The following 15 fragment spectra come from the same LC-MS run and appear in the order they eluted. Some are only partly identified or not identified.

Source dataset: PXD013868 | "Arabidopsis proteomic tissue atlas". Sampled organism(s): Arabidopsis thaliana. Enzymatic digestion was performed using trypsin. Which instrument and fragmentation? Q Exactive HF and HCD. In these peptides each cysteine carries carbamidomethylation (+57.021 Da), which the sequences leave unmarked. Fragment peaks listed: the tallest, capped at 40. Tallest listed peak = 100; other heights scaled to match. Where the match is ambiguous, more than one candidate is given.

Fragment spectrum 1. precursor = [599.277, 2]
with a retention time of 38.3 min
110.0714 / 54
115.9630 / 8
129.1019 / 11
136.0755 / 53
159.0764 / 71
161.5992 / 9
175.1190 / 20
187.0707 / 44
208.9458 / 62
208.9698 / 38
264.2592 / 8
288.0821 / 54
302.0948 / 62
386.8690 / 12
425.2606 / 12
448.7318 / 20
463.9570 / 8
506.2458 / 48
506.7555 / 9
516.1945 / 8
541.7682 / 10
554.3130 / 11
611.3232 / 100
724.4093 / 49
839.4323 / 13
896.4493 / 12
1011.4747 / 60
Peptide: DAN(deam)GDIGEHLR
Posterior probability: 0.99
Other candidates: none
Chemical formula: C48H76N16O20; Bond coverage: 8 of 10; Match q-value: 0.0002; Observed mass: 1196.539 Da
Fragment assignments: 611.3232 (y5), 159.0764 (a2), 302.0948 (b3), 1011.4747 (y9), 110.0714 (H immonium), 288.0821 (int. N(deam)GD), 724.4093 (y6), 506.2458 (y9²⁺), 187.0707 (b2), 175.1190 (y1), 448.7318 (y8²⁺), 839.4323 (y7), 896.4493 (y8), 425.2606 (y3), 541.7682 (y10²⁺)

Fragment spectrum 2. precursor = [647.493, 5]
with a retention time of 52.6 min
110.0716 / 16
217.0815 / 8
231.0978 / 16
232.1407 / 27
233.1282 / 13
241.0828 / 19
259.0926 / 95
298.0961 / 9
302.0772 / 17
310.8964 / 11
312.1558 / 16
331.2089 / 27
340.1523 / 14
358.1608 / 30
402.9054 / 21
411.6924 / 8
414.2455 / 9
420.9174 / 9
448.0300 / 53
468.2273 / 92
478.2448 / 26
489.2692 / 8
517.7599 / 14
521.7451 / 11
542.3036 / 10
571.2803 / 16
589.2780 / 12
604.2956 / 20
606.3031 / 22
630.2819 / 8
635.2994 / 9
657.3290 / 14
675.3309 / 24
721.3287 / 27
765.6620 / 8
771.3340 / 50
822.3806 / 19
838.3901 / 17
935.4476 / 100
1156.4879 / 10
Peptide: HCFGKPSEVVQSNTEHTEEDVTDQM(ox)VGR selected as M+1
Posterior probability: 0.90
Other candidates: none
Chemical formula: C132H206N40O51S2; Bond coverage: 11 of 27; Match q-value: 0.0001; Observed mass: 3232.429 Da (M+1 peak)
Fragment assignments: 771.3340 (b20³⁺), 721.3287 (y6), 331.2089 (y3), 232.1407 (y2), 478.2448 (y4), 606.3031 (y5), 822.3806 (y7), 110.0716 (H immonium), 571.2803 (b10²⁺), 657.3290 (y6-CH4SO), 589.2780 (y5-NH3), 521.7451 (b9²⁺), 1156.4879 (b20²⁺), 542.3036 (y5-CH4SO), 298.0961 (b2), 414.2455 (y4-CH4SO), 411.6924 (y7²⁺), 630.2819 (b5)

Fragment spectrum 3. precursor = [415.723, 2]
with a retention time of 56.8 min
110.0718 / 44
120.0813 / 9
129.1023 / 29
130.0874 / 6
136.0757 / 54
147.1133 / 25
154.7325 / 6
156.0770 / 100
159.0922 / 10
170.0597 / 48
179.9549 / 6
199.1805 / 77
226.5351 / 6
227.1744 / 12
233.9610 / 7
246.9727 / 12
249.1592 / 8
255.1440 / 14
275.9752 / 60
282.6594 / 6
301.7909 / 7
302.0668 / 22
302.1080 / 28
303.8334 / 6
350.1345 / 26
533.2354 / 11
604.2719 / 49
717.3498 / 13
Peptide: LLADYVH
Posterior probability: 0.85
Other candidates: ILADYVH (0.10)
The sequence fits with Ile and with Leu.
Chemical formula: C39H59N9O11; Bond coverage: 5 of 6; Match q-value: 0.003; Observed mass: 829.431 Da; Peptide ends: one end was not made by the enzyme
Fragment assignments (first sequence): 156.0770 (y1), 199.1805 (a2), 136.0757 (Y immonium), 604.2719 (y5), 110.0718 (H immonium), 350.1345 (int. ADY), 255.1440 (y2), 717.3498 (y6), 227.1744 (b2), 533.2354 (y4)

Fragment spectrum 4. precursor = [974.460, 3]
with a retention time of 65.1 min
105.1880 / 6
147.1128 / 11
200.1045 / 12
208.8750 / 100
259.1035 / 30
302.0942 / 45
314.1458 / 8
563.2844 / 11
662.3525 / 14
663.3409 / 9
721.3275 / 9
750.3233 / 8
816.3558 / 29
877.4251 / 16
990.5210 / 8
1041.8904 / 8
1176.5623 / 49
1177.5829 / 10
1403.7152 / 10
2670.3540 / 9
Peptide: AQNPHVESSHDESVNIGELSGSDALEAK selected as M+1
Posterior probability: 0.90
Other candidates: none
Chemical formula: C120H190N36O49; Bond coverage: 8 of 27; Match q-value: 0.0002; Observed mass: 2920.358 Da (M+1 peak)
Fragment assignments: 1176.5623 (y12), 816.3558 (b15²⁺), 877.4251 (y9), 200.1045 (b2), 147.1128 (y1), 1403.7152 (y14), 750.3233 (b14-H2O²⁺), 990.5210 (y10), 314.1458 (b3)

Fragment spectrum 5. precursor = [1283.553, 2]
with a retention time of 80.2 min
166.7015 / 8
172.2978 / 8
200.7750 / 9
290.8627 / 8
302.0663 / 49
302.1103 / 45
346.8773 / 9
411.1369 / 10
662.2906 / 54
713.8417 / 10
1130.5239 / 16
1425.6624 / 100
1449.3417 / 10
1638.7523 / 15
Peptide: DSISCYMAPDPPTPEELPETCR selected as M+1
Posterior probability: 0.60
Other candidates: other (0.40)
Observed mass: 2565.091 Da (M+1 peak)
Fragment assignments: 1425.6624 (y12), 662.2906 (y5), 1130.5239 (y9)

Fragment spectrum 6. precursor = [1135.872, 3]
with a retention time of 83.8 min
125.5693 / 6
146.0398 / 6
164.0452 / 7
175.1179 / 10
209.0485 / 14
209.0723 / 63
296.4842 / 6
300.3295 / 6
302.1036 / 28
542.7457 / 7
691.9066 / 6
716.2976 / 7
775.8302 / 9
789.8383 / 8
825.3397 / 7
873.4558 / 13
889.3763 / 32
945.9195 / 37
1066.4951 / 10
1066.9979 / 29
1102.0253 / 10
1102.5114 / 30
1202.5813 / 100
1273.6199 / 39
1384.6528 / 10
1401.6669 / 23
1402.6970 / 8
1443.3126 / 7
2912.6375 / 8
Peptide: NMGYHHQPEHEAFAQLLQAPQEDSQMLVR selected as M+1
Posterior probability: 0.90
Other candidates: none
Chemical formula: C147H222N44O46S2; Bond coverage: 9 of 28; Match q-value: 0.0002; Observed mass: 3404.594 Da (M+1 peak)
Fragment assignments: 1202.5813 (y10), 1273.6199 (y11), 945.9195 (b16²⁺), 889.3763 (b15²⁺), 1066.9979 (b18²⁺ iso1), 1401.6669 (y12), 1102.0253 (b19²⁺), 1066.4951 (b18²⁺), 175.1179 (y1), 1384.6528 (y12-NH3), 789.8383 (b13²⁺), 716.2976 (b12²⁺), 825.3397 (b14²⁺)

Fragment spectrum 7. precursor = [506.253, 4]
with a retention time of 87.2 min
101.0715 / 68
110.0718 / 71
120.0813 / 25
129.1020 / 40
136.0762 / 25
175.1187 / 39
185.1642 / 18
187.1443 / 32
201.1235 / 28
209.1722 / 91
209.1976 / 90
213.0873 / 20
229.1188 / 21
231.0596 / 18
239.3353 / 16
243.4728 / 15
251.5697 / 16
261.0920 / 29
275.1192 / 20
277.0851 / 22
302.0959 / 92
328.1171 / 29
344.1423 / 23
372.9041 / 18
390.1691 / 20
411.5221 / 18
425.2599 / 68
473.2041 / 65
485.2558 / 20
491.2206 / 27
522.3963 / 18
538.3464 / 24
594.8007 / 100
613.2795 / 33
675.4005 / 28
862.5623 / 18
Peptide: M(ox)ELTITQPDDWHLHLR selected as M+1
Posterior probability: 0.98
Other candidates: none
Chemical formula: C89H137N25O27S; Bond coverage: 8 of 15; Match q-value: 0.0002; From protein: Dihydroorotase, mitochondrial (PYR4, O04904); Protein positions: 33-48; Observed mass: 2020.983 Da (M+1 peak)
Fragment assignments: 594.8007 (y9²⁺), 110.0718 (H immonium), 425.2599 (y3), 101.0715 (Q immonium), 473.2041 (b4-H2O), 175.1187 (y1), 675.4005 (y5), 491.2206 (b4), 538.3464 (y4), 277.0851 (b2), 390.1691 (b3), 213.0873 (b2-CH4SO)

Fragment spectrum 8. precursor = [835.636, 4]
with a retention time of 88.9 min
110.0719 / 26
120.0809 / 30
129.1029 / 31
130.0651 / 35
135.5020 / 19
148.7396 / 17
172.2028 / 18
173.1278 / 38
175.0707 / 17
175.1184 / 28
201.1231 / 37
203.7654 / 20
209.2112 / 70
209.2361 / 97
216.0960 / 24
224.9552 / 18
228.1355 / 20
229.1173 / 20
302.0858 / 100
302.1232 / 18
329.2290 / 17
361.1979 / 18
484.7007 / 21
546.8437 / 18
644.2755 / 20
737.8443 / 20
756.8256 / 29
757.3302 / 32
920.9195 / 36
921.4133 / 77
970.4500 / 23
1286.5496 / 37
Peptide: SLESHVEGSTSGDLVSQIGSM(ox)SFDSSSLHWR selected as M+1
Posterior probability: 0.60
Other candidates: other (0.40)
Observed mass: 3338.515 Da (M+1 peak)
Fragment assignments: 921.4133 (y16²⁺ iso1), 173.1278 (a2), 1286.5496 (b13), 201.1231 (b2), 920.9195 (y16²⁺), 757.3302 (y13²⁺ iso1), 120.0809 (F immonium), 756.8256 (y13²⁺), 175.1184 (y1), 110.0719 (H immonium), 970.4500 (y17²⁺), 361.1979 (y2)

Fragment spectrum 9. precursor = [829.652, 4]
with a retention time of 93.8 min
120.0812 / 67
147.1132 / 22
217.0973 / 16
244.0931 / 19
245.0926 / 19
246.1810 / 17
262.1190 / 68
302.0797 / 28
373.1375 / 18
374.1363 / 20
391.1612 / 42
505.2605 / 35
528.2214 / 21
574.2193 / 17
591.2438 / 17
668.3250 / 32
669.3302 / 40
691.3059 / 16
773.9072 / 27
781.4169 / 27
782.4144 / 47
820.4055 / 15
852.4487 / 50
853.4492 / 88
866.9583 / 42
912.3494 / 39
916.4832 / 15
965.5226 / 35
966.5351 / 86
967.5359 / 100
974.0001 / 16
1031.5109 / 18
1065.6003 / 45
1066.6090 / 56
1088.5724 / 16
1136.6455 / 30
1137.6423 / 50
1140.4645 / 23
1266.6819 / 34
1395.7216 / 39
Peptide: CPVGNPDGDVELNDVWFAYPSRPSHMILK selected as M+2
Posterior probability: 0.65
Other candidates: CPVGNPDGDVELN(deam)DVWFAYPSRPSHMILK selected as M+1 (0.20)
Deamidation and a 13C precursor both add about 1 Da.
Observed mass: 3314.579 Da (M+2 peak)
Fragment assignments (first sequence): 120.0812 (F immonium), 866.9583 (y14²⁺), 912.3494 (b9), 773.9072 (y13²⁺), 1140.4645 (b11), 147.1132 (y1), 528.2214 (b5), 974.0001 (y16²⁺), 916.4832 (y15²⁺)

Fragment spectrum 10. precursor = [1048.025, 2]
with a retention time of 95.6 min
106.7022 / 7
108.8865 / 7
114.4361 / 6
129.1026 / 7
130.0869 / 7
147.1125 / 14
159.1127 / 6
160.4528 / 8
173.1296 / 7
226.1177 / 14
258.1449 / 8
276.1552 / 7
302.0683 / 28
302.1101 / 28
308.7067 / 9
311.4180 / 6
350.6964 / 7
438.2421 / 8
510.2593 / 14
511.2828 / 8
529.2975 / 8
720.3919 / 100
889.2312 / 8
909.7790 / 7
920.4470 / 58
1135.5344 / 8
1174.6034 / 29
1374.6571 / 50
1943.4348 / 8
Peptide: DSGRYEIVPIEDPLSFEK selected as M+1
Posterior probability: 0.90
Other candidates: none
Chemical formula: C94H144N22O32; Bond coverage: 5 of 17; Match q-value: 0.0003; Observed mass: 2094.035 Da (M+1 peak)
Fragment assignments: 720.3919 (y6), 920.4470 (b8), 1374.6571 (b12), 1174.6034 (y10), 510.2593 (y4), 147.1125 (y1), 258.1449 (y2-H2O), 129.1026 (y1-H2O), 276.1552 (y2), 130.0869 (y1-NH3)

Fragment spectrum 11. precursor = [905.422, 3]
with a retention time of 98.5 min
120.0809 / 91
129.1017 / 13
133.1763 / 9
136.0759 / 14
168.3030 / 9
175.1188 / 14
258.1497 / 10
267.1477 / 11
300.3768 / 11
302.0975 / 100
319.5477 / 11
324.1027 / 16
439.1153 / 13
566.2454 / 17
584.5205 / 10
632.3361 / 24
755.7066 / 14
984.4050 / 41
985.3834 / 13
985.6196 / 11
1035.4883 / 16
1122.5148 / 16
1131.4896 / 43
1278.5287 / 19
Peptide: HDM(ox)VEDLQFFIAGASGSCVGSAEIR selected as M+2
Posterior probability: 0.90
Other candidates: none
Chemical formula: C115H178N32O40S2; Bond coverage: 7 of 24; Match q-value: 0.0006; Observed mass: 2713.244 Da (M+2 peak)
Fragment assignments: 120.0809 (F immonium), 1131.4896 (b9), 984.4050 (b8), 632.3361 (y6), 1278.5287 (b10), 566.2454 (b9²⁺), 1122.5148 (y11), 1035.4883 (y10), 175.1188 (y1)

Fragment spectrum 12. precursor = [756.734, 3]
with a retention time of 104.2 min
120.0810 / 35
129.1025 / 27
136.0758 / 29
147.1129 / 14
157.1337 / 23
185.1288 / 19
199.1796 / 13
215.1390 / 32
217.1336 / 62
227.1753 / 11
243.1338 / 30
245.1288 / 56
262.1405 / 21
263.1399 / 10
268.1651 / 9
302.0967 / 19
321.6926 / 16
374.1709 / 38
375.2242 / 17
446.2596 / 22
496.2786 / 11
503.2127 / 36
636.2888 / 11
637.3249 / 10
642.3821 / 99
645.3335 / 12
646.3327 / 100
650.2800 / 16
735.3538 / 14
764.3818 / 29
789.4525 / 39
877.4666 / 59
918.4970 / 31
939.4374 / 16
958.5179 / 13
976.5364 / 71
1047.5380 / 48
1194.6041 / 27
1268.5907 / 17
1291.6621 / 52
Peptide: LKYETELVPFEEFPVALDK selected as M+1
Posterior probability: 0.99
Other candidates: none
Chemical formula: C108H163N21O32; Bond coverage: 12 of 18; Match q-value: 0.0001; Observed mass: 2267.180 Da (M+1 peak)
Fragment assignments: 646.3327 (y11²⁺), 642.3821 (y6), 976.5364 (b8), 217.1336 (int. PF-CO), 877.4666 (b7), 245.1288 (int. PF), 1291.6621 (y11), 1047.5380 (y9), 789.4525 (y7), 374.1709 (int. PFE), 503.2127 (int. PFEE), 120.0810 (F immonium), 215.1390 (int. EL-CO), 918.4970 (y8), 243.1338 (int. EL), 764.3818 (b6), 136.0758 (Y immonium), 1194.6041 (y10), 129.1025 (y1-H2O), 157.1337 (int. AL-CO), 446.2596 (y4), 262.1405 (y2), 185.1288 (int. AL), 375.2242 (y3), 650.2800 (int. PFEEF), 321.6926 (y6²⁺), 147.1129 (y1), 958.5179 (b8-H2O), 496.2786 (int. PVALD), 637.3249 (y11-H2O²⁺), 268.1651 (int. PVA)

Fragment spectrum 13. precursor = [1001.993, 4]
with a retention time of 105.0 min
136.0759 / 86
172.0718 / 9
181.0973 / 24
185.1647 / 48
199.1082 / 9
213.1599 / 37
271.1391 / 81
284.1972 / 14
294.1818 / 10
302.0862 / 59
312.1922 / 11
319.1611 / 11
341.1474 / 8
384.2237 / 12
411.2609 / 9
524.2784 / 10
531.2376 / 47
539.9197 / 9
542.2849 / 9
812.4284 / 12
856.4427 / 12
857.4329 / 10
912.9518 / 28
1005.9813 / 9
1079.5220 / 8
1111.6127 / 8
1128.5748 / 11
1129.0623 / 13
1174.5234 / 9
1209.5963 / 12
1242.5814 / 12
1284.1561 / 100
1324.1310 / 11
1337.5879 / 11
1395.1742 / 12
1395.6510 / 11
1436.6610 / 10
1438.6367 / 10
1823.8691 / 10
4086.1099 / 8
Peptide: NGVLGTGNVSDCYVPTLVFWPN(deam)ELKPEKEEVPDDGK selected as M+1
Posterior probability: 0.85
Other candidates: NGVLGTGNVSDCYVPTLVFWPNELKPEKEEVPDDGK selected as M+2 (0.05)
Deamidation and a 13C precursor both add about 1 Da.
Chemical formula: C178H271N43O60S; Bond coverage: 15 of 35; Observed mass: 4003.943 Da (M+1 peak)
Fragment assignments (first sequence): 136.0759 (Y immonium), 271.1391 (b3), 185.1647 (int. VL-CO), 531.2376 (y5), 213.1599 (int. VL), 912.9518 (y16²⁺), 181.0973 (int. PT-H2O), 1129.0623 (y19²⁺), 1242.5814 (y11), 384.2237 (b4), 812.4284 (b9), 319.1611 (y3), 1337.5879 (b13), 312.1922 (int. PTL), 1436.6610 (b14), 294.1818 (int. PTL-H2O), 524.2784 (b6-H2O), 1174.5234 (b12), 199.1082 (int. PT), 542.2849 (b6), 172.0718 (b2), 411.2609 (int. VPTL), 1005.9813 (y17²⁺), 1079.5220 (y18²⁺)

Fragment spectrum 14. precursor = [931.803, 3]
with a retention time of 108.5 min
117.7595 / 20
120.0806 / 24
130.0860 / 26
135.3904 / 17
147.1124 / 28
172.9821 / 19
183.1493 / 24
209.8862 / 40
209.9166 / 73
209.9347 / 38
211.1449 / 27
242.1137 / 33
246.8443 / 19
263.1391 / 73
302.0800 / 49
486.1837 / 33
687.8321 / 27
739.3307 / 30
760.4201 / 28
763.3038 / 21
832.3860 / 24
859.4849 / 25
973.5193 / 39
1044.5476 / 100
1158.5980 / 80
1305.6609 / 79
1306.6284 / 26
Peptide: KLSEENMVLENSLFNANVELEELK selected as M+1
Posterior probability: 0.85
Other candidates: other (0.15)
Chemical formula: C121H198N30O43S; Bond coverage: 8 of 23; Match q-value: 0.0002; Observed mass: 2792.387 Da (M+1 peak)
Fragment assignments: 1044.5476 (b9), 1158.5980 (y10), 1305.6609 (y11), 973.5193 (y8), 147.1124 (y1), 687.8321 (b12²⁺), 130.0860 (y1-NH3), 859.4849 (y7), 832.3860 (b7), 120.0806 (F immonium)

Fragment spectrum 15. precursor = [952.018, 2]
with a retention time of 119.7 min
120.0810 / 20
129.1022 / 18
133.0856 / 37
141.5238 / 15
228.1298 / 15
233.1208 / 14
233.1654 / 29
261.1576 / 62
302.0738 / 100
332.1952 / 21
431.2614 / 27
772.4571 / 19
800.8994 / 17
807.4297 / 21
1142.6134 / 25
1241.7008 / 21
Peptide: IFAAEEVDAAILEVGLGGK selected as M+1
Posterior probability: 0.90
Other candidates: none
Chemical formula: C86H140N20O28; Bond coverage: 5 of 18; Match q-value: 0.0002; Observed mass: 1902.021 Da (M+1 peak)
Fragment assignments: 261.1576 (b2), 233.1654 (a2), 431.2614 (y5), 332.1952 (b3), 1241.7008 (y13), 120.0810 (F immonium), 772.4571 (y8), 129.1022 (y1-H2O)